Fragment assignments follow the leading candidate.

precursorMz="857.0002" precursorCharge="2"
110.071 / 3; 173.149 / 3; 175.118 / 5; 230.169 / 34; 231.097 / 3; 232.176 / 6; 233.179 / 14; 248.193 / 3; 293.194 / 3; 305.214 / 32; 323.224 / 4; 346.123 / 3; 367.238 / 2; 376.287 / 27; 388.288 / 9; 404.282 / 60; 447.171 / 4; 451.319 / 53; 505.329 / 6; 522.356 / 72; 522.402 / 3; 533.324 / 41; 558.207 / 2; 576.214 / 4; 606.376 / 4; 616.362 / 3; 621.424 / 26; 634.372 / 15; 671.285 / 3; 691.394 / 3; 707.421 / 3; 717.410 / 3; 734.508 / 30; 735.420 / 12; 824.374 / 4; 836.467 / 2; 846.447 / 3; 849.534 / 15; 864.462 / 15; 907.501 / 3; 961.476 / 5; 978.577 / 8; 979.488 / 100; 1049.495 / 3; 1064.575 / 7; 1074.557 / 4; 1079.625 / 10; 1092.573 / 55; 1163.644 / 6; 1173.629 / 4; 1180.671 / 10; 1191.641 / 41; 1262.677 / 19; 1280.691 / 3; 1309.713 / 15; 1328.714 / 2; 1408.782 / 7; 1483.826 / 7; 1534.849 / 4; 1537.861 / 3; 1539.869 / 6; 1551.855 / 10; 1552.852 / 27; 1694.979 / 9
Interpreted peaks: 231.097 is internal-ET | 305.214 is whole tag | 346.123 is internal-TED | 376.287 is a1 | 404.282 is b1 | 447.171 is internal-TTED | 451.319 is y1 | 505.329 is a2 | 522.356 is y2 | 533.324 is b2 | 606.376 is a3 | 616.362 is b3-18 | 621.424 is y3 | 634.372 is b3 | 707.421 is a4 | 717.410 is b4-18 | 734.508 is y4 | 735.420 is b4 | 836.467 is a5 | 846.447 is b5-18 | 849.534 is y5 | 864.462 is b5 | 961.476 is b6-18 | 978.577 is y6 | 979.488 is b6 | 1064.575 is a7 | 1074.557 is b7-18 | 1079.625 is y7 | 1092.573 is b7 | 1163.644 is y8-17 | 1173.629 is b8-18 | 1180.671 is y8 | 1191.641 is b8 | 1262.677 is b9 | 1309.713 is y9
ID: [TMTpro]-VETTEDLVAK[TMTpro] (near certain)
Mods: a TMTpro tag on the N-terminus and a TMTpro tag on K10; Elemental formula: C63[13C]14H131N13[15N]4O25; Calculated monoisotopic mass: 1711.9853 Da; Error: +0.3 ppm; Backbone bonds with an ion: 9 of 9; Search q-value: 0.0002; Protein's organism: Mus musculus; Neutral mass: 1711.986 Da

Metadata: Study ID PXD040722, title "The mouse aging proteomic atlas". Organism(s): Mus musculus. Conditions of this sample: strain: C57BL/6J; genotype: wild type; mixed in run: ages 6, 15, 24 and 30 months. The peptides come from proteins digested with trypsin. The experiment used Orbitrap Fusion Lumos as its mass spectrometer.